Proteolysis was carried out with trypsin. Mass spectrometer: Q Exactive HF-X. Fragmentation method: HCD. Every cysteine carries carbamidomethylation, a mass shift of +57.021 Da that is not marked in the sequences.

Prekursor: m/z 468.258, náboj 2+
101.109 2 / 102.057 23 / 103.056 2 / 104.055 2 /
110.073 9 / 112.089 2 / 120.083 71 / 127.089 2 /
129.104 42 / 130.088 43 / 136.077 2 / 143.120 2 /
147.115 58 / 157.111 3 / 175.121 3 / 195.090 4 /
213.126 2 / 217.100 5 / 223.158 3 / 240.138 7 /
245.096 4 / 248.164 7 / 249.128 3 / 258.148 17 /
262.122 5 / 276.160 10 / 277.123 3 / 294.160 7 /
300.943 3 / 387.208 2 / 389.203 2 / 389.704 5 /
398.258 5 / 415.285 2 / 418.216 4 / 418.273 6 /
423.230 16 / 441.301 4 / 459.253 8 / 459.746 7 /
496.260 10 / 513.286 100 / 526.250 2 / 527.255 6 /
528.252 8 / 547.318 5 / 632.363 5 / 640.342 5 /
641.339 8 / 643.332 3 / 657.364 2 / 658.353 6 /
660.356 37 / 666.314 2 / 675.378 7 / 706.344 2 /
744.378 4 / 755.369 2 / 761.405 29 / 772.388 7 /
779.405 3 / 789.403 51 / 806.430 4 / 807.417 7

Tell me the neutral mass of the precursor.
First m/z − 1.00728, then × 2: 934.501 Da.

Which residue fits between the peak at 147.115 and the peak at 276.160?
The gap amounts to 129.045; the matching residue is glutamate (E) at residue mass 129.043.

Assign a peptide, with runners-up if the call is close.
RLGADFEK
Probability: 0.99

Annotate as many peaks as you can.
101.109 [K immonium], 102.057 [E immonium], 112.089 [R-NH3 immonium], 120.083 [F immonium], 129.104 [y1-H2O], 130.088 [y1-NH3], 147.115 [y1], 249.128 [internal FE-CO], 258.148 [y2-H2O], 276.160 [y2], 277.123 [internal FE], 398.258 [b4], 423.230 [y3], 459.253 [precursor-H2O++], 459.746 [precursor-NH3++], 496.260 [b5-NH3], 513.286 [b5], 632.363 [a6], 643.332 [b6-NH3], 660.356 [b6], 666.314 [y6], 761.405 [a7], 779.405 [y7], 789.403 [b7]

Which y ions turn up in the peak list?
y1, y2, y3, y6 and y7.

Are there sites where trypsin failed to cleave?
Cleavage was missed after R1, for a total of 1.

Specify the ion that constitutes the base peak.
That peak, m/z 513.286, is b5: the first 5 residues (RLGAD), charge 1+.

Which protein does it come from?
Uncharacterized protein (BTBSAS_30072, A0A1D2K4H5, Brochothrix thermosphacta), residues 59 to 66.